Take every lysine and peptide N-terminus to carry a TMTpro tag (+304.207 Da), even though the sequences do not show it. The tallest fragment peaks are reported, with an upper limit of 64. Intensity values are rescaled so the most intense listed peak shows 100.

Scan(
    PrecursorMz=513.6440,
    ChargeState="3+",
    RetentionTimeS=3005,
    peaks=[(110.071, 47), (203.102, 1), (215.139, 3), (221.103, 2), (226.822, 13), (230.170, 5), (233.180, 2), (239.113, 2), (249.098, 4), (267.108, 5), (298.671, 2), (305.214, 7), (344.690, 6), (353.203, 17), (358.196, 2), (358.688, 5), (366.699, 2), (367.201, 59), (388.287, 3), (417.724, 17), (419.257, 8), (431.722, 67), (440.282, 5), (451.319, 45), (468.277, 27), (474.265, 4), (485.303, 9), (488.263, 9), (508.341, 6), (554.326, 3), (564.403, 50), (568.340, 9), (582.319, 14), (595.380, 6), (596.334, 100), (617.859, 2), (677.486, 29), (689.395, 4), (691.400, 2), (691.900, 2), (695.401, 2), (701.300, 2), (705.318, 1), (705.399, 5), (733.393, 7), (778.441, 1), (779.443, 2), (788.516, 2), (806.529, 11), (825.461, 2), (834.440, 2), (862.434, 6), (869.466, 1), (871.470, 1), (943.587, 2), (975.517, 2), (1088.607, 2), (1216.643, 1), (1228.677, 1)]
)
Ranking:
1. YQHEILK (almost certain)
Calculated monoisotopic mass: 1537.9114 Da; Error: -0.8 ppm; Matched intensity: 77%; Protein: 2-hydroxymuconic semialdehyde dehydrogenase (Bd0581, Q6MQ98); Residues the ladder does not order: none
Fragment annotation: immonium H 110.071, HE-CO internal 239.113, HE-H2O internal 249.098, HE internal 267.108, intact tag 305.214, b3-H2O^2 358.196, b3-NH3^2 358.688, b3^2 367.201, b4^2 431.722, a1 440.282, y1 451.319, b1 468.277, b5^2 488.263, y2 564.403, a2 568.340, b2 596.334, y3 677.486, a3 705.399, b3 733.393, y4-H2O 788.516, y4 806.529, a4 834.440, b4 862.434, y5 943.587, b5 975.517, b6 1088.607

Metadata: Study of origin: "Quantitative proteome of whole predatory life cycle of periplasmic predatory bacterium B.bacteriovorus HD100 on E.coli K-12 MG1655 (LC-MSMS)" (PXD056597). The sample is from Bdellovibrio bacteriovorus HD100. Sample details: strain: HD100 and K-12 MG1655; material: cell pellet; genotype: wild type; medium: Ca/HEPES buffer. Cleaved with trypsin. Instrument: Orbitrap Fusion Lumos.